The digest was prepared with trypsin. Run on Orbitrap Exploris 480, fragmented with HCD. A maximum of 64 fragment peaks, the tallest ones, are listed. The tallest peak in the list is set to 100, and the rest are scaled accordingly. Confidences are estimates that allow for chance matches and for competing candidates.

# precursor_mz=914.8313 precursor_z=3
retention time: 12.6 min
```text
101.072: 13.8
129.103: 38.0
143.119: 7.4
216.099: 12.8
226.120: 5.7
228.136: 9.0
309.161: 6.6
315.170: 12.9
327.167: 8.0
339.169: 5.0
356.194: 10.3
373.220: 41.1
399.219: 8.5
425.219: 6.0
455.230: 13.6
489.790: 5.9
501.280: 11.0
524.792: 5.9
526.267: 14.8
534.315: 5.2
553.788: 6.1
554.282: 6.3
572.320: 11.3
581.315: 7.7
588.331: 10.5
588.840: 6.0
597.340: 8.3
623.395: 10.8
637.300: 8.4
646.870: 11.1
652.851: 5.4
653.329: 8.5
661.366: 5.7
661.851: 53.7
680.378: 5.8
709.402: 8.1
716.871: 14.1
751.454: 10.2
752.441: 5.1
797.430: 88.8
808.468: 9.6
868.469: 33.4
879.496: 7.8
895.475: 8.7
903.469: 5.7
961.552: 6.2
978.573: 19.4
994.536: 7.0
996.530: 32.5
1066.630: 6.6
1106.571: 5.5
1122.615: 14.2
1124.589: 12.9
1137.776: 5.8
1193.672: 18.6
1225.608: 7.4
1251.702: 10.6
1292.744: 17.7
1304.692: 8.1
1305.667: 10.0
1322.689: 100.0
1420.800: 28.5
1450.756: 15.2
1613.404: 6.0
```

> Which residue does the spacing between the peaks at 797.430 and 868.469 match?
Delta = 71.039; match: alanine (A) (residue mass 71.037).

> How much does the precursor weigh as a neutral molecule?
The m/z less the proton mass (1.00728), all multiplied by 3, is 2741.472 Da.

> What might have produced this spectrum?
AVKPQVQQVSQVQPTQQAPQAQPTR (0.99)

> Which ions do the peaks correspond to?
y3 +PTR 373.220; y4 +Q 501.280; y5 +A 572.320; y7 +PQ 797.430; y7²⁺ 399.219; y8 +A 868.469; y9 +Q 996.530; y10 +Q 1124.589; y12 +PT 1322.689; y12²⁺ 661.851; y13 +Q 1450.756; b6 623.395; b7 +Q 751.454; b9 +QV 978.573; b9²⁺ 489.790; b11 +SQ 1193.672; b11²⁺ 597.340; b12 +V 1292.744; b12²⁺ 646.870; b13 +Q 1420.800; y3-NH3 356.194; y10-H2O 1106.571; y10-H2O²⁺ 553.788; y10-NH3²⁺ 554.282; y12-H2O 1304.692; y12-NH3 1305.667; y12-H2O²⁺ 652.851; y12-NH3²⁺ 653.329; y13-H2O²⁺ 716.871; b9-NH3 961.552; b10-NH3²⁺ 524.792; b11-H2O²⁺ 588.331; a2 143.119; SQ internal 216.099; PQ internal 226.120; QV internal 228.136; QVS internal 315.170; QPT internal 327.167; QQAP internal 425.219; QPTQ internal 455.230; PTQQA internal 526.267; PQVQQV internal 680.378; Imm-Q 101.072

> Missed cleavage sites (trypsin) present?
Zero missed sites.

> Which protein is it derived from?
Translation initiation factor IF-3 (infC, A0A8S0XAJ7), residues 152 to 176.

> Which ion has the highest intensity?
The peak at m/z 1322.689 is y12: the last 12 residues (PTQQAPQAQPTR), charge 1+.